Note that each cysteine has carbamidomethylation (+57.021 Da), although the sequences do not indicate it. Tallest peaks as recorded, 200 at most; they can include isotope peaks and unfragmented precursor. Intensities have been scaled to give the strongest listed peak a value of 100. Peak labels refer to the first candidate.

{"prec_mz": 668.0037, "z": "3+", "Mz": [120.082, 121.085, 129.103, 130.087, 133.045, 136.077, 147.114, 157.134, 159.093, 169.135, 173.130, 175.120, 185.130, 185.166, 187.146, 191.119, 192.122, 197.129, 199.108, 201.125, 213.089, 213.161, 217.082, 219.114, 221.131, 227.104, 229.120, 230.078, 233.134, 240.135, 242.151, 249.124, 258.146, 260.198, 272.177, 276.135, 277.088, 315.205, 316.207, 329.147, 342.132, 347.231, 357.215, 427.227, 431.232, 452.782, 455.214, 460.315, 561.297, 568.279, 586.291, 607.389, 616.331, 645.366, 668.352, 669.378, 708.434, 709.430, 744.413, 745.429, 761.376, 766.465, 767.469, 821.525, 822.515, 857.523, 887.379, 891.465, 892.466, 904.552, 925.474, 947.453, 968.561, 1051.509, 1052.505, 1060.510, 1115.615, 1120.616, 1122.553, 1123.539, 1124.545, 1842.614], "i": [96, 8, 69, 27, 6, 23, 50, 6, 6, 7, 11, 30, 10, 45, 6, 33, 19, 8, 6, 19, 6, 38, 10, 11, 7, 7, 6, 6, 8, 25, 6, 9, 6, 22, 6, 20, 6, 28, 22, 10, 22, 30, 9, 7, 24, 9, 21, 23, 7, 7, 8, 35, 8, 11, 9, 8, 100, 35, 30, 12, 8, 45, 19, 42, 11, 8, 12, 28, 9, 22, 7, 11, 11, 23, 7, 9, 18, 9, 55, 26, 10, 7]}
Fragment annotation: 147.114 y1, 260.198 y2, 347.231 y3, 460.315 y4, 607.389 y5, 708.434 y6, 821.525 y7, 968.561 y8, 258.146 b2, 357.215 b3, 586.291 b5, 129.103 y1-H2O, 130.087 y1-NH3, 904.552 y8-CH4SO, 240.135 b2-H2O, 568.279 b5-H2O, 329.147 internal-VND, 120.082 imm(F), 121.085 imm(F) iso1
Leading candidate: EKVNDMTSEM[+15.9949]ITFLSIK (prob. 80%); EKVNDM[+15.9949]TSEMITFLSIK (prob. 20%)
The peaks do not settle the modification site.
Measured neutral mass: 2000.989 Da

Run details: This sample is of Arabidopsis thaliana origin. Experimental condition: strain: Col-0; genotype: wild type; material: seedlings (cotyledons); treatment: lincomycin; time: 6 days after sowing; extract: soluble protein fraction. The protease used was trypsin. Acquisition instrument: Q Exactive.